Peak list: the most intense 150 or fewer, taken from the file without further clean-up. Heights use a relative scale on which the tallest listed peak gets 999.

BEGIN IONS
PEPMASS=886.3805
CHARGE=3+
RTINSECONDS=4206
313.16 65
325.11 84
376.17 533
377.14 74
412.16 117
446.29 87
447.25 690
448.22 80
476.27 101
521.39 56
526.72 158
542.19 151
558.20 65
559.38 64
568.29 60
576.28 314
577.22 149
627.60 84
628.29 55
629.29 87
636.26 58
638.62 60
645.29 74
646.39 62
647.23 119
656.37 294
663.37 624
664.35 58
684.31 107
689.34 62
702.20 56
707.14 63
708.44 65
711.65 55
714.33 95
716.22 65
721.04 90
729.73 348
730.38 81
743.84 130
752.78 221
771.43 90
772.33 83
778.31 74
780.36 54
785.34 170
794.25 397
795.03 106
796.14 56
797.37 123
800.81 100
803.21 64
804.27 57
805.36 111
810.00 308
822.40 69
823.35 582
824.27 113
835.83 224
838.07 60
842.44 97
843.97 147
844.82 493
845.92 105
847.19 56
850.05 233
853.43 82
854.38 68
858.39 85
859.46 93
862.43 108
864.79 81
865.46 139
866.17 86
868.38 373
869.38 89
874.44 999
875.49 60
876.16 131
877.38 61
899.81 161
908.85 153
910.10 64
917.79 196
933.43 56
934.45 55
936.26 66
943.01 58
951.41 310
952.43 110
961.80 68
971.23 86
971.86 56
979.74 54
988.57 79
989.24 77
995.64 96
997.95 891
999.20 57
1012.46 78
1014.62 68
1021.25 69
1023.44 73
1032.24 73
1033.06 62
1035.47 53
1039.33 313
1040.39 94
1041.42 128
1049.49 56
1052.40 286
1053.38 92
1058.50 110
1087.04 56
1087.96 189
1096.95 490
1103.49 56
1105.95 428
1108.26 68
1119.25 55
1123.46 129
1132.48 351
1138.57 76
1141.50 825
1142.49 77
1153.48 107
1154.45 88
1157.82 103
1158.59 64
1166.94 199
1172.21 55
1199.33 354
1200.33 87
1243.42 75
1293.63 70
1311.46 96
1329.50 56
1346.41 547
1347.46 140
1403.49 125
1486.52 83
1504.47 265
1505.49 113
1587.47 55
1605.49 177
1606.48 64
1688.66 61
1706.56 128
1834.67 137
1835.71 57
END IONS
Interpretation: NPLGC[Carbamidomethyl]SSC[Carbamidomethyl]YC[Carbamidomethyl]FGTTTQC[Carbamidomethyl]SEAK[TMT6plex], 99%
PTMs: carbamidomethylation on C5, carbamidomethylation on C8, carbamidomethylation on C10, carbamidomethylation on C17 and a TMT 6/10/11-plex tag on K21
Intensity explained: 65%
Neutral mass: 2656.120 Da
Assignments: b3 at 325.11, y1 at 376.17, y1 isotope at 377.14, y5++ at 412.16, y2 at 447.25, y2 isotope at 448.22, y6++ at 476.27, y7++ at 526.72, b5 at 542.19, y3-H2O at 558.20, y3 at 576.28, y3 isotope at 577.22, b6 at 629.29, y4-H2O at 645.29, y10++ at 656.37, y4 at 663.37, y4 isotope at 664.35, b12++ at 702.20, b7 at 716.22, y11++ at 729.73, b13-H2O++ at 743.84, b13++ at 752.78, b14-H2O++ at 794.25, y12-H2O++ at 800.81, b14++ at 803.21, y5-H2O at 805.36, y12++ at 810.00, y5 at 823.35, y5 isotope at 824.27, b15-H2O++ at 844.82, b8 at 876.16, b16-H2O++ at 908.85, b16++ at 917.79, y6-H2O at 933.43, y6 at 951.41, y6 isotope at 952.43, y14++ at 971.23, b17++ at 997.95, b9-H2O at 1021.25, y7-NH3 at 1035.47, b9 at 1039.33, b9 isotope at 1040.39, b18++ at 1041.42, y7 at 1052.40, y7 isotope at 1053.38, y16++ at 1058.50, b19-H2O++ at 1096.95, b19++ at 1105.95, b20-H2O++ at 1132.48, y17++ at 1138.57, b20++ at 1141.50, y8 at 1153.48, y8 isotope at 1154.45, y18++ at 1166.94, b10 at 1199.33, b10 isotope at 1200.33, y10 at 1311.46, b11 at 1346.41, b11 isotope at 1347.46, b12 at 1403.49, b13-H2O at 1486.52, b13 at 1504.47, b13 isotope at 1505.49, b14 at 1605.49, b14 isotope at 1606.48, b15 at 1706.56, b16 at 1834.67, b16 isotope at 1835.71

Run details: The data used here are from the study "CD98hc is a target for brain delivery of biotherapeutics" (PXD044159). The sample was prepared from Homo sapiens. The digest was prepared with trypsin. Spectra were acquired by CID fragmentation; the instrument was Orbitrap Fusion. Fragment tolerance: 0.5 m/z.